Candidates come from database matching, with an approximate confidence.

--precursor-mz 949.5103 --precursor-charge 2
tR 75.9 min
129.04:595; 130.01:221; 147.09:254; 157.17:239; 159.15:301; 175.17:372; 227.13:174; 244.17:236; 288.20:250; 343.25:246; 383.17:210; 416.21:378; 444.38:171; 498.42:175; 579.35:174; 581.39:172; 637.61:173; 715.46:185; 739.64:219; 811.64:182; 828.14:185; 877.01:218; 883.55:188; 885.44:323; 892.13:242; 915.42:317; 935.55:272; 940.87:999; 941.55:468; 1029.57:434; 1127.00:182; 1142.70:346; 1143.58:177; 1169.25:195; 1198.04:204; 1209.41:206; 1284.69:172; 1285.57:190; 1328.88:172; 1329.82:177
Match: QDVLNWLNEEKIIQR
Assignment confidence: firm
Not ruled out: n/a
PTMs: none; Matched intensity: 48%; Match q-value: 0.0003; Protein: Serine/threonine-protein phosphatase 6 regulatory subunit 3 (PPP6R3, Q5H9R7); Position in protein: 180-194; Species: Homo sapiens; Observed mass: 1897.006 Da; Stretches of unproven order: L4-N5, E9-I12, I13-Q14
Assigned peaks:
129.04:595 <?>; 130.01:221 <?>; 147.09:254 <?>; 157.17:239 <y1-H2O>; 159.15:301 <imm W>; 175.17:372 <y1>; 227.13:174 <b2-NH3>; 244.17:236 <b2>; 288.20:250 <?>; 343.25:246 <b3>; 383.17:210 <?>; 416.21:378 <y3>; 444.38:171 <?>; 498.42:175 <?>; 579.35:174 <?>; 581.39:172 <?>; 637.61:173 <?>; 715.46:185 <?>; 739.64:219 <?>; 811.64:182 <?>; 828.14:185 <y13^2>; 877.01:218 <?>; 883.55:188 <?>; 885.44:323 <y14^2>; 892.13:242 <?>; 915.42:317 <y7>; 935.55:272 <?>; 940.87:999 <p-H2O^2>; 941.55:468 <?>; 1029.57:434 <y8>; 1127.00:182 <?>; 1142.70:346 <y9>; 1143.58:177 <y9 isotope>; 1169.25:195 <?>; 1198.04:204 <?>; 1209.41:206 <?>; 1284.69:172 <?>; 1285.57:190 <?>; 1328.88:172 <y10>; 1329.82:177 <y10 isotope>

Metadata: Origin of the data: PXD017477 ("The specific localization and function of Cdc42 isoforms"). Sample species: Homo sapiens. Enzymatic digestion was performed using trypsin. Spectra were acquired by HCD fragmentation; the instrument was Orbitrap Fusion. Fragments were measured at unit resolution, so match them within 0.5 m/z.